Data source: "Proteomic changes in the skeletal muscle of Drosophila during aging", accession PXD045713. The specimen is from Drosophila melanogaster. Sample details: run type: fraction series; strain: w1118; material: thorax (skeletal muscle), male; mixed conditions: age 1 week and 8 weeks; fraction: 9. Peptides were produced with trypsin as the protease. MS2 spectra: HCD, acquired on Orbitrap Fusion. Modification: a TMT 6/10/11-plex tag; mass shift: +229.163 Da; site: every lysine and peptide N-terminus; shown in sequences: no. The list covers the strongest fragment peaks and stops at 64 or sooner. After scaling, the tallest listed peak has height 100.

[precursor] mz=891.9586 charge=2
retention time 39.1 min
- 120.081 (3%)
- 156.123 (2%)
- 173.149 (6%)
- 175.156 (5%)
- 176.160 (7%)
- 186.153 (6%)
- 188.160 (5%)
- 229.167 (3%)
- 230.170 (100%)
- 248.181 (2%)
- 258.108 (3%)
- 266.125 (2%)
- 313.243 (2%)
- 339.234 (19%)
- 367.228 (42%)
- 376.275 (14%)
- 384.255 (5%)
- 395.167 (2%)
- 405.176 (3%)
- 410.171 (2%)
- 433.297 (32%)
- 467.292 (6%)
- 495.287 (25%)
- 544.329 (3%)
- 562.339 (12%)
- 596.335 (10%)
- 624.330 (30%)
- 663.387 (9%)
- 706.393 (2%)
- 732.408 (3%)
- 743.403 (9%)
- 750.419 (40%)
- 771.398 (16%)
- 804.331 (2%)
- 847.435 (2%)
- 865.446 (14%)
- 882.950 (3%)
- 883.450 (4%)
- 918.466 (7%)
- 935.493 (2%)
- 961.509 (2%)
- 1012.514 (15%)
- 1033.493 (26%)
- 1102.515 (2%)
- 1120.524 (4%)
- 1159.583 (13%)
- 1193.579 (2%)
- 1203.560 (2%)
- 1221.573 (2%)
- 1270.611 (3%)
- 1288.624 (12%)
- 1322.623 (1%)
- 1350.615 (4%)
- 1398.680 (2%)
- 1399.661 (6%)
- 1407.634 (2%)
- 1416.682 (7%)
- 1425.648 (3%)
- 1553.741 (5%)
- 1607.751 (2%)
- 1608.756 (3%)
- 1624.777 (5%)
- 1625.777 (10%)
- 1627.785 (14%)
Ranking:
1. HQEFFDSTEGK | 99%
Modified residues: only the fixed ones; Formula: C74[13C]8H121N17[15N]2O25; Theoretical neutral mass: 1781.8990 Da; Explained intensity: 84%; Backbone bonds with an ion: 10 of 10; Neutral mass: 1781.903 Da; Stretches of unproven order: none
Identified fragments: 230.170: intact tag; 367.228: b1; 750.419: y5; 433.297: y2; 624.330: b3; 1033.493: b6; 495.287: b2; 339.234: a1; 771.398: b4; 1012.514: y7; 865.446: y6; 376.275: y1; 1159.583: y8; 562.339: y3; 1288.624: y9; 596.335: a3; 663.387: y4; 743.403: a4; 918.466: b5; 1416.682: y10; 1399.661: y10-NH3; 467.292: a2; 883.450: precursor-NH3²⁺; 1350.615: b9; 1120.524: b7; 882.950: precursor-H2O²⁺; 120.081: imm. F; 1270.611: y9-H2O; 732.408: y5-H2O; 544.329: y3-H2O; 258.108: int. QE; 405.176: int. QEF; 847.435: y6-H2O; 1221.573: b8; 1407.634: b10; 1398.680: y10-H2O; 1203.560: b8-H2O; 1102.515: b7-H2O; 1193.579: a8; 410.171: int. FFD; 1322.623: a9